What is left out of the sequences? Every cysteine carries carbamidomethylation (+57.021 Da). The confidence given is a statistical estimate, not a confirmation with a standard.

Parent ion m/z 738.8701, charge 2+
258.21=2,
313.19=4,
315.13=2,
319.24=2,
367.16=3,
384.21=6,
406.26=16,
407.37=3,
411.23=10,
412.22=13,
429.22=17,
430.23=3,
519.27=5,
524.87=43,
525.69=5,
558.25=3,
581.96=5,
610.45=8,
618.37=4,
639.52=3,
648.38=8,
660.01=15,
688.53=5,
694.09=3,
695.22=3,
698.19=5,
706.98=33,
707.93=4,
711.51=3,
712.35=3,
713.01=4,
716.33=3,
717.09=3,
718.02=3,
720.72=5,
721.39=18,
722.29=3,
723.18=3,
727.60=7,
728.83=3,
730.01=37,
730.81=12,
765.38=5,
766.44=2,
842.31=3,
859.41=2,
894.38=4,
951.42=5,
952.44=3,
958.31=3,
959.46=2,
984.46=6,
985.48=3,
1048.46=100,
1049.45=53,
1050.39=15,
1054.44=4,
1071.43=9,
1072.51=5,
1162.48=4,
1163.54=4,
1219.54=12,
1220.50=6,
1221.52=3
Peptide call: TGVGNPGEM(+15.99)VISTAK
ID confidence: 0.99
Runners-up: none in contention
PTMs: oxidation on M9
Calculated mass: 1475.7290 Da
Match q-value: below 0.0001
Order not fixed by the main ion series: T1-G2, T13-K15
Ions assigned: 258.21 (b3); 315.13 (b4); 319.24 (y3); 406.26 (y4); 407.37 (y4+i); 411.23 (b5-H2O); 412.22 (b5-NH3); 429.22 (b5); 430.23 (b5+i); 519.27 (y5); 524.87 (y10^2); 610.45 (y12^2); 618.37 (y6); 660.01 (y13^2); 695.22 (b8-NH3); 730.01 (parent-H2O^2); 765.38 (y7); 766.44 (y7+i); 842.31 (b9-NH3); 859.41 (b9); 894.38 (y8); 951.42 (y9); 952.44 (y9+i); 958.31 (b10); 1048.46 (y10); 1049.45 (y10+i); 1054.44 (b11-NH3); 1071.43 (b11); 1072.51 (b11+i); 1162.48 (y11); 1219.54 (y12); 1220.50 (y12+i)

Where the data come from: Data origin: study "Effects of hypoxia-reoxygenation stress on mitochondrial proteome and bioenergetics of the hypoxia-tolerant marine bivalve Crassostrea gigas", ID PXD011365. The specimen is from Magallana gigas. Conditions of this sample: material: gill mitochondria; extract: phosphoprotein-enriched mitochondrial proteins. The digesting enzyme was trypsin. Fragment m/z values are accurate only to about 0.5.